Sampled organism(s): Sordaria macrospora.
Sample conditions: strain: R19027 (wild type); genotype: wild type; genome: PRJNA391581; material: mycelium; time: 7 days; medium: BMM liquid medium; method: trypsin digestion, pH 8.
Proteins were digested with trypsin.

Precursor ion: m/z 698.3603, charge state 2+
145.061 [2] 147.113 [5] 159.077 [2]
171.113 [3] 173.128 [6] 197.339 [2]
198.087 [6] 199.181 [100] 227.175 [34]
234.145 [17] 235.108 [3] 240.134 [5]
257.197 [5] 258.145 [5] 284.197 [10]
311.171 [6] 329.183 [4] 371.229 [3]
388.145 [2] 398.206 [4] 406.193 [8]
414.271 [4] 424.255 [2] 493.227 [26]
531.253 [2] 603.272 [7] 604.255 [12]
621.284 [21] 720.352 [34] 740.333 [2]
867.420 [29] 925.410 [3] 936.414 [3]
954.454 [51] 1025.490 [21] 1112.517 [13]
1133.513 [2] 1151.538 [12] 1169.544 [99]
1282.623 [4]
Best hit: LLGSASFVQSGDSK, probability 99%
Modified residues: none
Formula: C60H98N16O22
Theoretical neutral mass: 1394.7042 Da
Error: +1.4 ppm
Matched intensity: 92%
Cleavages seen: 12 of 13
Source protein: alpha-1,3-glucan synthase (SMACR_05986, A0A8S8ZUS7)
Protein positions: 921-934
Order not fixed by the main ion series: G11-D12
Peak annotations:
m/z 199.181: a2
m/z 1169.544: y12
m/z 954.454: y9
m/z 227.175: b2
m/z 720.352: y7
m/z 867.420: y8
m/z 493.227: y5
m/z 1025.490: y10
m/z 621.284: y6
m/z 234.145: y2
m/z 1112.517: y11
m/z 1151.538: y12-H2O
m/z 604.255: y6-NH3
m/z 284.197: b3
m/z 406.193: y4
m/z 603.272: y6-H2O
m/z 240.134: internal LGS-H2O
m/z 147.113: y1
m/z 258.145: internal LGS
m/z 1282.623: y13
m/z 329.183: internal LGSA
m/z 371.229: b4
m/z 235.108: internal SF
m/z 171.113: internal LG
m/z 388.145: internal QSGD
m/z 424.255: b5-H2O
m/z 145.061: internal GS
m/z 159.077: internal SA